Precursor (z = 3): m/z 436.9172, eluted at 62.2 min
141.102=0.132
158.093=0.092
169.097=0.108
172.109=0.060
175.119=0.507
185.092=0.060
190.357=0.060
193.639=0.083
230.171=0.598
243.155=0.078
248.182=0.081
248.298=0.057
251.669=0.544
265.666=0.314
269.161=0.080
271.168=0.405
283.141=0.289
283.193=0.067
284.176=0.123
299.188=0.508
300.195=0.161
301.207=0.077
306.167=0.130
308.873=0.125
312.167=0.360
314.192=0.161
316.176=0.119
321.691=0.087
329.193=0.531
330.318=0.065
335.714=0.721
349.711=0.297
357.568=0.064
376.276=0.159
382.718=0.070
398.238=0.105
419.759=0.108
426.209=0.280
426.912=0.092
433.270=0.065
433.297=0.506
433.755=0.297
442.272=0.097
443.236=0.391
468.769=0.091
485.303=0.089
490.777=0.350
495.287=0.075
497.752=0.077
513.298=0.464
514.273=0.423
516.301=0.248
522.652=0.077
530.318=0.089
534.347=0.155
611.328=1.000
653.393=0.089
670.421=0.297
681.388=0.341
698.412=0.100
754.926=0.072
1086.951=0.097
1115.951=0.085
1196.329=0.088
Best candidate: [TMT6plex]-RGSPAPANPGR
Probability correct: 99%
Formula: C52[13C]4H94N19[15N]O16
Monoisotopic mass: 1307.7261 Da
Precursor mass error: +2.8 ppm
Intensity explained: 57%
Bonds covered: 8 of 10
Source protein: Ribosomal protein S6 kinase alpha-4 (RPS6KA4, O75676)
Organism: Homo sapiens
Neutral mass: 1307.730 Da
Fragment annotation: 611.328 y6 | 230.171 tag ion | 329.193 y3 | 175.119 y1 | 513.298 b3-NH3 | 514.273 y5 | 443.236 y4 | 312.167 y3-NH3 | 490.777 b8 2+ | 681.388 b5-NH3 | 265.666 b3 2+ | 433.755 b7 2+ | 670.421 a5 | 349.711 b5 2+ | 283.141 internal PAN | 426.209 y4-NH3 | 314.192 b4 2+ | 141.102 internal PA-CO | 306.167 y6 2+ | 169.097 internal PA | 398.238 b6 2+ | 698.412 b5 | 158.093 y1-NH3 | 193.639 b1 2+ | 185.092 internal SP

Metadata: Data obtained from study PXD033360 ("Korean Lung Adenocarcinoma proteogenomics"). Taxon: Homo sapiens. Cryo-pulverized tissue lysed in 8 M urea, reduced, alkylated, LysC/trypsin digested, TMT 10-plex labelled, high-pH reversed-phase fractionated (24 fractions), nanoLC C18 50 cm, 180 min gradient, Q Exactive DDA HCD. The sample: material: lung tissue; clinical group: never-smoker lung adenocarcinoma without EGFR or ALK alteration; extract: tryptic peptides, high-pH reversed-phase fraction, global proteome; fraction: 24. The protease here was trypsin. Fragmentation was carried out by HCD, with Q Exactive as the instrument.